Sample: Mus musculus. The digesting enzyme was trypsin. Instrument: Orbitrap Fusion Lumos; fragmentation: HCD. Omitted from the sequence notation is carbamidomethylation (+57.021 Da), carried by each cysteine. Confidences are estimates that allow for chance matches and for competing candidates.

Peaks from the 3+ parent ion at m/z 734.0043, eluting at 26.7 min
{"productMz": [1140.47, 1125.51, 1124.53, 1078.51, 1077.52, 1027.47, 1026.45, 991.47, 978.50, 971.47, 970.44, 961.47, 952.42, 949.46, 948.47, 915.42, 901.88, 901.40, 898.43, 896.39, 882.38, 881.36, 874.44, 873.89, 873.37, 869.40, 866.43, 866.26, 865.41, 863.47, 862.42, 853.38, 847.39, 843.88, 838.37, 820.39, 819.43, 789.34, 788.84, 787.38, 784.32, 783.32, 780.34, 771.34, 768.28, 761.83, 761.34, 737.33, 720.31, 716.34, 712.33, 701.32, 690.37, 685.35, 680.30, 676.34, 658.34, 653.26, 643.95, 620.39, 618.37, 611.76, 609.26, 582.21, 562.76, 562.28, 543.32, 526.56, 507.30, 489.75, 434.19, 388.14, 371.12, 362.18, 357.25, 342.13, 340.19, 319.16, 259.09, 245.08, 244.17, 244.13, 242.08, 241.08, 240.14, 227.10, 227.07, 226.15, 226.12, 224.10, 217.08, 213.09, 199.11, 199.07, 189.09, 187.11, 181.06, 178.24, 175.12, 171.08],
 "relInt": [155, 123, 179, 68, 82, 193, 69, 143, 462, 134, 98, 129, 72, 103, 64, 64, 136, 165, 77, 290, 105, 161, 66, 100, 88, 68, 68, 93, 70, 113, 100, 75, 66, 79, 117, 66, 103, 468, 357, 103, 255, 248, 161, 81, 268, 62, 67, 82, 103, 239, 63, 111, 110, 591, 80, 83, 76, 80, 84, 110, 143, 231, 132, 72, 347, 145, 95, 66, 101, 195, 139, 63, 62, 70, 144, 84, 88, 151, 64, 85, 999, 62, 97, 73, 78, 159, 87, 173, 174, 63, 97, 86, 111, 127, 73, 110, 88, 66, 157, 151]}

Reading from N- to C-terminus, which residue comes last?
Lysine, symbol K.

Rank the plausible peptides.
{"IKQHLENDPGS[Phospho]NEDADIPK": "almost certain"}

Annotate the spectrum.
244.17 -> y2, 357.25 -> y3, 543.32 -> y5, 658.34 -> y6, 787.38 -> y7, 611.76 -> y11(2+), 507.30 -> b4, 620.39 -> b5, 863.47 -> b7, 978.50 -> b8, 489.75 -> b8(2+), 226.15 -> y2-H2O, 970.44 -> y9-H3PO4, 1027.47 -> y10-H3PO4, 1124.53 -> y11-H3PO4, 562.76 -> y11-H3PO4(2+), 961.47 -> b8-NH3

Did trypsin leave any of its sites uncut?
1 left uncut: after K2.

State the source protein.
Thioredoxin-like protein 1 (Txnl1, Q8CDN6), residues 103 to 121.

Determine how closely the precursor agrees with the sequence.
The theoretical value, m/z 734.0021, yields a relative error of +3.0 ppm.

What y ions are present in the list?
y2, y3, y5, y6, y7 and y11.